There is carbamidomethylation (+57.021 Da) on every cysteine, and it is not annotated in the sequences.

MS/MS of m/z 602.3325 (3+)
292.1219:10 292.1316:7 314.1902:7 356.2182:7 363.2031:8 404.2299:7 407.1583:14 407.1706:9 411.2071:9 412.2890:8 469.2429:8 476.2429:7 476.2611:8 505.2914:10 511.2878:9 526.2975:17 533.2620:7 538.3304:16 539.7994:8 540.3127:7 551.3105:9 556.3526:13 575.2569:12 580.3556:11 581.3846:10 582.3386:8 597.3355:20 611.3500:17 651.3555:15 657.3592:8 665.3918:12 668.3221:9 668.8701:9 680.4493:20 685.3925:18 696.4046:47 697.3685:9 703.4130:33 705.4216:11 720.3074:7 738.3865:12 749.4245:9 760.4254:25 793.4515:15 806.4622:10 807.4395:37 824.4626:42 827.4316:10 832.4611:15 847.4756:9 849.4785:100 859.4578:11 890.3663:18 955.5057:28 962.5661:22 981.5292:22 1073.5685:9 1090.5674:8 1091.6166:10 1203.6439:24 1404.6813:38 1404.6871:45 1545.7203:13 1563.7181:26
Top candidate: KALVSGFFMQVAHLEK, near certain
PTMs: none; Calculated monoisotopic mass: 1803.9706 Da; Precursor error: +2.8 ppm; Explained intensity: 27%; Bonds covered: 7 of 15; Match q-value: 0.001; Precursor neutral mass: 1803.976 Da; Order taken from the database: K1-V4, S5-F7, H13-K16
What each peak is: 292.1316 = internal-SGF, 412.2890 = b4, 526.2975 = y4, 538.3304 = b6-H2O, 597.3355 = y5, 696.4046 = y6, 703.4130 = b7, 807.4395 = y7-NH3, 824.4626 = y7, 955.5057 = y8, 981.5292 = b9

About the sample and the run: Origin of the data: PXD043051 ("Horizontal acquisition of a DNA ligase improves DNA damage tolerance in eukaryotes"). Sample species: Adineta vaga. Conditions of this sample: material: whole animal soluble protein extract. For digestion, trypsin was used. Spectrometer: timsTOF Pro.